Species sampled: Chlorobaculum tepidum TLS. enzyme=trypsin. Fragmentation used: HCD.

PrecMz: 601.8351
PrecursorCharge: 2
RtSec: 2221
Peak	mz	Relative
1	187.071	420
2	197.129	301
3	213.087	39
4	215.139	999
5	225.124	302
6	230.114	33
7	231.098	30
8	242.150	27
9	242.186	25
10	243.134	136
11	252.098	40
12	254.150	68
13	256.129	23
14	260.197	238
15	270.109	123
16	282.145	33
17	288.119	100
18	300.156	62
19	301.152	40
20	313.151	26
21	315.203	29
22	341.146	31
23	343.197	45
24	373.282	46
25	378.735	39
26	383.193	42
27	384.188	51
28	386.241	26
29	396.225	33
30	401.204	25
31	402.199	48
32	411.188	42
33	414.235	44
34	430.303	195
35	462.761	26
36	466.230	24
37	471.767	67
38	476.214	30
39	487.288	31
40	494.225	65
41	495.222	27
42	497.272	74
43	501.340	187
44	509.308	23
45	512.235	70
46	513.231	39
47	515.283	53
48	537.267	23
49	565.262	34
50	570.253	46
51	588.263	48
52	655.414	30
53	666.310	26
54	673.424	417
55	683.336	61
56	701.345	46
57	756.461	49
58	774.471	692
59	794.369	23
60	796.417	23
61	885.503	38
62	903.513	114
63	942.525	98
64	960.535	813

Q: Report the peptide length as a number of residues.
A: 12 residues in total.

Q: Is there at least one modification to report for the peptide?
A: None.

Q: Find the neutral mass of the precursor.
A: 1201.656 Da, calculated as (m/z − 1.00728) × 2.

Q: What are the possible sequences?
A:
* ELGETATAGILK (99%)

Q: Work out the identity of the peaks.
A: {"internal-GE": 187.071, "internal-ET-H2O": 213.087, "a2": 215.139, "b2-H2O": 225.124, "internal-TAG": 230.114, "internal-ET": 231.098, "internal-AGI": 242.150, "y2-H2O": 242.186, "b2": 243.134, "y2": 260.197, "internal-GET-H2O": 270.109, "b3-H2O": 282.145, "internal-GET": 288.119, "b3": 300.156, "internal-ATAG": 301.152, "internal-TAGI": 343.197, "y3": 373.282, "y8-H2O^2+": 378.735, "internal-LGET": 401.204, "b4-H2O": 411.188, "y4": 430.303, "y10-H2O^2+": 471.767, "y5": 501.340, "b5-H2O": 512.235, "y7-H2O": 655.414, "y7": 673.424, "y8-H2O": 756.461, "y8": 774.471, "y9-H2O": 885.503, "y9": 903.513, "y10-H2O": 942.525, "y10": 960.535}

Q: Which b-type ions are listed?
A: b2 and b3.